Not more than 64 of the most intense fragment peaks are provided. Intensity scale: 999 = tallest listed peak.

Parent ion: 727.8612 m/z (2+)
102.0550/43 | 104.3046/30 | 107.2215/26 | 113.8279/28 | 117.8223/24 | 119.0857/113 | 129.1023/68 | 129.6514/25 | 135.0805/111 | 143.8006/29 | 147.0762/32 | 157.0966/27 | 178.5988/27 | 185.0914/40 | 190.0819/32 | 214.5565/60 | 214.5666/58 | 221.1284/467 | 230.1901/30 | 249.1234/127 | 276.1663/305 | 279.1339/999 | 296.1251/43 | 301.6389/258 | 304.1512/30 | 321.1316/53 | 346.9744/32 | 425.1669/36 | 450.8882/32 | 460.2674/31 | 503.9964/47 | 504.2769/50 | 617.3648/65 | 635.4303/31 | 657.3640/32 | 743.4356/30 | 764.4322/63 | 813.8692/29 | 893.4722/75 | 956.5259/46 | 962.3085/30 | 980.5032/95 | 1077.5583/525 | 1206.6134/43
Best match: TFEPSEFIIDTR (confidence 99%)
Mass error: -0.7 ppm | Explained intensity: 43% | Backbone bonds with an ion: 8 of 11 | Neutral mass: 1453.708 Da | Stretches of unproven order: T1-F2, I9-D10, T11-R12
Matched peaks:
y2: 276.1663
y4: 504.2769
y5: 617.3648
y6: 764.4322
y7: 893.4722
y8: 980.5032
y9: 1077.5583
b2: 249.1234
a2: 221.1284
int. PS-CO: 157.0966
int. PS: 185.0914
Imm-E: 102.0550

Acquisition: The sample derives from Xenopus laevis. The study characterises the protein composition of calvaria (frontoparietal) bone from metamorphic Xenopus laevis tadpoles, to compare variation between sister proteins produced by gene duplication. Bone matrix proteins were extracted sequentially with guanidine (E1) and then EDTA (E2) and analysed by shotgun proteomics. Sample details: material: calvaria bone (frontoparietal); time: stage NF60 (metamorphic tadpole). Protease used: trypsin. Data acquired on Q Exactive HF-X. Peaks come from MaxQuant's processed lists, in which most multiply charged fragments are given as 1+.